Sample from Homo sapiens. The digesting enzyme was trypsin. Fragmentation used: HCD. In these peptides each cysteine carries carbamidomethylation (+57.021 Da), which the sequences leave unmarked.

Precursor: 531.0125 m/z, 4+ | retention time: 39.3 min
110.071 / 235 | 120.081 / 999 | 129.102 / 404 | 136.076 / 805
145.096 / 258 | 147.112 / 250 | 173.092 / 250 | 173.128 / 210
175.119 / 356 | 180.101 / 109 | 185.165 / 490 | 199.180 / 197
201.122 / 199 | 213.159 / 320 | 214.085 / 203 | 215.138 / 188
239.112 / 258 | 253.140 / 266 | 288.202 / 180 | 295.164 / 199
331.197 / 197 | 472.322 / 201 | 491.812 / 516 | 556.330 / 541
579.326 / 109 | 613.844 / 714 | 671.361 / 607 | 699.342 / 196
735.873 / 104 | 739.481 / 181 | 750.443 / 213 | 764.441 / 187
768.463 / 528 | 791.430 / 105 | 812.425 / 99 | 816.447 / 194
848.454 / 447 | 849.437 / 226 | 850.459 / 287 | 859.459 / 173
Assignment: TAFSENEDDESRPAVALIR picked at isotope +1 [90%]
Modifications: none | Chemical formula: C89H142N26O34 | Theoretical neutral mass: 2119.0182 Da | Cleavages seen: 10 of 18 | Protein: E3 ubiquitin-protein ligase HECTD1 (HECTD1, Q9ULT8) | Organism: Homo sapiens | Precursor neutral mass: 2120.021 Da (M+1 peak) | Stretches of unproven order: T1-A2, F3-N6, S11-R12, P13-V15, A16-L17
Fragment annotation: 120.081 immonium F | 145.096 a2 | 173.092 b2 | 175.119 y1 | 288.202 y2 | 472.322 y4 | 491.812 y9^2+ | 556.330 y10^2+ | 613.844 y11^2+ | 671.361 y12^2+ | 735.873 y13^2+ | 739.481 y7